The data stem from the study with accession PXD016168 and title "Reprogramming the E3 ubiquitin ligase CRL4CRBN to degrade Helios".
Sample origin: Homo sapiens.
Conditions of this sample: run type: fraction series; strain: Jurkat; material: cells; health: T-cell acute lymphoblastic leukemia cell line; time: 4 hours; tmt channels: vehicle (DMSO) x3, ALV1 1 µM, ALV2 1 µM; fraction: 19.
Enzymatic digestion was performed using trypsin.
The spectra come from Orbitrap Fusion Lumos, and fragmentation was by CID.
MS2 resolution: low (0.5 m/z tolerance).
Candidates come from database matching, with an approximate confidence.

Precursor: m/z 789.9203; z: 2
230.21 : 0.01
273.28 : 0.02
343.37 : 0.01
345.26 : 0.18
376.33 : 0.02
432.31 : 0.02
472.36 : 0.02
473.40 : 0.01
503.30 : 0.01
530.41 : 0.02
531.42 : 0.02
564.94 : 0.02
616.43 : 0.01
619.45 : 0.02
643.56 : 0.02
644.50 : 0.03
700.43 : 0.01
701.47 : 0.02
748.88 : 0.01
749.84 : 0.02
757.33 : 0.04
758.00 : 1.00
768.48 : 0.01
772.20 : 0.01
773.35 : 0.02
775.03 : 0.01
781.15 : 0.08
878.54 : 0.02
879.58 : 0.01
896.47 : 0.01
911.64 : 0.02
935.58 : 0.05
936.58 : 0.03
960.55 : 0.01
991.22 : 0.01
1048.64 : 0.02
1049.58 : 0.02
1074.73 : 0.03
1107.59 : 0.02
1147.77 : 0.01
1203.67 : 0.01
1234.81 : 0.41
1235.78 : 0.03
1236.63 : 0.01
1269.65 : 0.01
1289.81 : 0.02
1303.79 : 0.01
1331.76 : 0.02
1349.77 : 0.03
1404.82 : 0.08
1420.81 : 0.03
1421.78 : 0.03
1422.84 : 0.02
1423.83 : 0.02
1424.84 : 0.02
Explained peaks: 935.58 y8 | 1234.81 y11 | 345.26 b1 | 644.50 b4 | 911.64 b7 | 1074.73 b8 | 1289.81 b10 | 1404.82 b11 | 273.28 y2-NH3 | 781.15 precursor-H2O^2+ | 936.58 y8 M+1 | 1235.78 y11 M+1
Possible sequences:
#1 (+229.16)-N(+0.98)SVLGPLYSQDR (confidence 0.99)
Precursor error: +0.5 ppm; Matched intensity: 37%; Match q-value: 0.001; Source protein: Actin-histidine N-methyltransferase (SETD3, Q86TU7); Order not fixed by the main ion series: S2-L4, G5-L7, S9-Q10